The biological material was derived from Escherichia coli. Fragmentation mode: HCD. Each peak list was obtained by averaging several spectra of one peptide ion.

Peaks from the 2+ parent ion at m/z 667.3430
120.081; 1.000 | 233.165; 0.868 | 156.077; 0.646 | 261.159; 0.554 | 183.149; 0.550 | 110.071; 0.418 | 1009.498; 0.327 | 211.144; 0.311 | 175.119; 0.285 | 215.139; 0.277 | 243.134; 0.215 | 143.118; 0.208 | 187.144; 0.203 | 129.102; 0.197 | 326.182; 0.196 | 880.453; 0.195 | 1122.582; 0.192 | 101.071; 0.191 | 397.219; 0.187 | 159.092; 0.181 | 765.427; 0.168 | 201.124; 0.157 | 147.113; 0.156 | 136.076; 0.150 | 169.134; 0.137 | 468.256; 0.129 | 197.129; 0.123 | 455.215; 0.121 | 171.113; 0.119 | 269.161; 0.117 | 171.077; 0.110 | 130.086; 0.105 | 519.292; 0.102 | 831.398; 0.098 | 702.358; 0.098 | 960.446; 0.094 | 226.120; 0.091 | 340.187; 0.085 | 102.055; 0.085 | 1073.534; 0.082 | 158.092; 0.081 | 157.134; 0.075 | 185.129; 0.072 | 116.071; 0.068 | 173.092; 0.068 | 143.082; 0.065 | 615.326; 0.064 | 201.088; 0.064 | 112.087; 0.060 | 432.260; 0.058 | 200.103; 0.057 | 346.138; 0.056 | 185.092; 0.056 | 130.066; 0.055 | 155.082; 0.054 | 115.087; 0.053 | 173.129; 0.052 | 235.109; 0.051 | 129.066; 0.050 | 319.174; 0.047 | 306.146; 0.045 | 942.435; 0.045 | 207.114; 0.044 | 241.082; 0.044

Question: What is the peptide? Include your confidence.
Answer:
1. LFLEESFAAGLH, probability 0.99

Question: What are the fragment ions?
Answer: imm. F 120.08 | a2 233.17 | y1 156.08 | b2 261.16 | imm. H 110.07 | internal LE-CO 215.14 | internal LE 243.13 | internal GL-CO 143.12 | y3 326.18 | internal AG-CO 101.07 | y4 397.22 | y5 468.26 | internal GL 171.11 | y2 269.16 | y8 831.40 | y7 702.36 | y9 960.45 | imm. E 102.06 | y10 1073.53 | internal AA 143.08 | y6 615.33 | internal AAG 200.10 | internal AA-CO 115.09 | internal SF 235.11 | internal AG 129.07 | internal SFA 306.15 | y9-H2O 942.44 | internal SF-CO 207.11

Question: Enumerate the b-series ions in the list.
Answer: b2.

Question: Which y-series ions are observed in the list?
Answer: y1, y2, y3, y4, y5, y6, y7, y8, y9 and y10.